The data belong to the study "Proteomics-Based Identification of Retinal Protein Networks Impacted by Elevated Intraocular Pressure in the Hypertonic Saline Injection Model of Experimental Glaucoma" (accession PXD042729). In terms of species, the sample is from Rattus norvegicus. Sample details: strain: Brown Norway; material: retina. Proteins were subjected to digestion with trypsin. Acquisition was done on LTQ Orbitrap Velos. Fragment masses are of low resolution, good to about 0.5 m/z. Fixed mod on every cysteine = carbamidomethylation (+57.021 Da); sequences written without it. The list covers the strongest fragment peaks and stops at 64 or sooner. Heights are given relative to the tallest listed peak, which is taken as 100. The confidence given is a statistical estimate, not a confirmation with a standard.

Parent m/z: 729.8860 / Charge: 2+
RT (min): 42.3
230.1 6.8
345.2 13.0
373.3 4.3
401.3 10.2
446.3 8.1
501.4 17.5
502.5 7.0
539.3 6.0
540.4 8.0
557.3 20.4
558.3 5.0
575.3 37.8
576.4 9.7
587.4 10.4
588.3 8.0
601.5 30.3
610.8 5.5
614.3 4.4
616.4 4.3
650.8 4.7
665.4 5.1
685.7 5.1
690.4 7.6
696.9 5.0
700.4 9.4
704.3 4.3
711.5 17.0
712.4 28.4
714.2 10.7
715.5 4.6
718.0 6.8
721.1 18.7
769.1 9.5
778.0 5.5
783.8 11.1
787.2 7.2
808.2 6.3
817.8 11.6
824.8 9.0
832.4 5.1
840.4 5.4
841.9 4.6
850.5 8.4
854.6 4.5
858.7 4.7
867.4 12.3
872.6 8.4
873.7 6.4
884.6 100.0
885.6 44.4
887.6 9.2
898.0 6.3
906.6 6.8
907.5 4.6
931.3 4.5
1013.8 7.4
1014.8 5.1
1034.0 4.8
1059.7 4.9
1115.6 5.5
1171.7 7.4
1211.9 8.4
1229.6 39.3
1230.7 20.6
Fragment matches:
401.3: y(3)
587.4: y(4)
700.4: y(5)
884.6: y(7)
1229.6: y(10)
230.1: b(2)
345.2: b(3)
446.3: b(4)
575.3: b(5)
1171.7: b(10)
557.3: b(5)-H2O
721.1: parent-H2O^2+
576.4: b(5) isotope
885.6: y(7) isotope
1230.7: y(10) isotope
Possible peptides:
#1 TQDTEPSLWLLR (99%)
Molecular formula: C65H103N17O21; Calculated monoisotopic mass: 1457.7514 Da; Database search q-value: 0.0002